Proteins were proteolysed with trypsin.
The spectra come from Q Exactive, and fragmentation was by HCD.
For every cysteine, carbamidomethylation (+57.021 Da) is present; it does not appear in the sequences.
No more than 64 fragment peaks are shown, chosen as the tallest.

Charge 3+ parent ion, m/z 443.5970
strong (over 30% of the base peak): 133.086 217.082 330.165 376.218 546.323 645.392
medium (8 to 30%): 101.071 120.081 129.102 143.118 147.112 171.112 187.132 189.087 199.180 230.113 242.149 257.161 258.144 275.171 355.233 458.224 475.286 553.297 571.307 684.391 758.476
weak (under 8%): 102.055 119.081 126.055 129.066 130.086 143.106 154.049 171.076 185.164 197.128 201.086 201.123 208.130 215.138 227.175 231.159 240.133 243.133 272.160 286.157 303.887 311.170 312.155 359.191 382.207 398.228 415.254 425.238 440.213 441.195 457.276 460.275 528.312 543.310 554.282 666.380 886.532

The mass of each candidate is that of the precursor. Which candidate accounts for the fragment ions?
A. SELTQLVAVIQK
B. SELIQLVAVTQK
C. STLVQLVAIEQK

SELIQLVAVTQK, choice B.

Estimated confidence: almost certain
Peak assignments: imm(Q) 101.071, imm(E) 102.055, y1-18 129.102, y1-17 130.086, VA-28 internal 143.118, y1 147.112, VA internal 171.112, a2 189.087, LI-28 internal 199.180, VT internal 201.123, EL-28 internal 215.138, b2 217.082, LI internal 227.175, TQ internal 230.113, IQ internal 242.149, EL internal 243.133, y2-18 257.161, y2-17 258.144, AVT internal 272.160, y2 275.171, b3-18 312.155, b3 330.165, LIQ internal 355.233, y3-17 359.191, y3 376.218, b4-18 425.238, y4-18 457.276, y4 475.286, y5-18 528.312, a5 543.310, y5 546.323, b5-18 553.297, b5-17 554.282, b5 571.307, y6 645.392, b6-18 666.380, b6 684.391, y7 758.476, y8 886.532